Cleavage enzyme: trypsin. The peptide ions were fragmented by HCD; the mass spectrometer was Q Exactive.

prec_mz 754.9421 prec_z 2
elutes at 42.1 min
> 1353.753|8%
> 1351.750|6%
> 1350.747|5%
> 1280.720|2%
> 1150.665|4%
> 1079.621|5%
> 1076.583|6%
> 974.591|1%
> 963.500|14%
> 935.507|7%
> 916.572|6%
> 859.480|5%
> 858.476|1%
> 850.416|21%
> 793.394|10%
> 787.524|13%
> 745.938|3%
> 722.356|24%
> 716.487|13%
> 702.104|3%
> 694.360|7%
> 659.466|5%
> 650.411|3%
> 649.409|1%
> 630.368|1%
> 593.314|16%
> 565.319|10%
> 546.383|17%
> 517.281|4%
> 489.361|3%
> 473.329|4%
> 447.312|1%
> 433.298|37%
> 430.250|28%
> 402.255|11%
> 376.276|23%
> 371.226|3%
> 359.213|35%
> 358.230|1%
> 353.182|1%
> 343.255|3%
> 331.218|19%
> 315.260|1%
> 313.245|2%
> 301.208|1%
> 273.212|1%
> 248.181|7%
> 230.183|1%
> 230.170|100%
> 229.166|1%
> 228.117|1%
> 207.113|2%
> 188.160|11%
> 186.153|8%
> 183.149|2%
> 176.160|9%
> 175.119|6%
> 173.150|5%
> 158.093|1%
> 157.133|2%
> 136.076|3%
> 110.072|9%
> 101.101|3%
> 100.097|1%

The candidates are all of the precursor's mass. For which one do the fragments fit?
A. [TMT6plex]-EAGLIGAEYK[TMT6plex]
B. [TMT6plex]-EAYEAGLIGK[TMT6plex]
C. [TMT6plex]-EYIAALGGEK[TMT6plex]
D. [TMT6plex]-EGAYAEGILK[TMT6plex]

Answer: B
b and y ion matches: 5 for A, 17 for B, 3 for C and 6 for D.

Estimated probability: 99%
Peak labels: 376.276 y1; 433.298 y2; 546.383 y3; 659.466 y4; 716.487 y5; 787.524 y6; 916.572 y7; 1079.621 y8; 1150.665 y9; 359.213 b1; 430.250 b2; 593.314 b3; 722.356 b4; 793.394 b5; 850.416 b6; 963.500 b7; 1076.583 b8; 331.218 a1; 402.255 a2; 565.319 a3; 694.360 a4; 935.507 a7; 745.938 p-H2O++; 136.076 immonium Y; 230.170 whole tag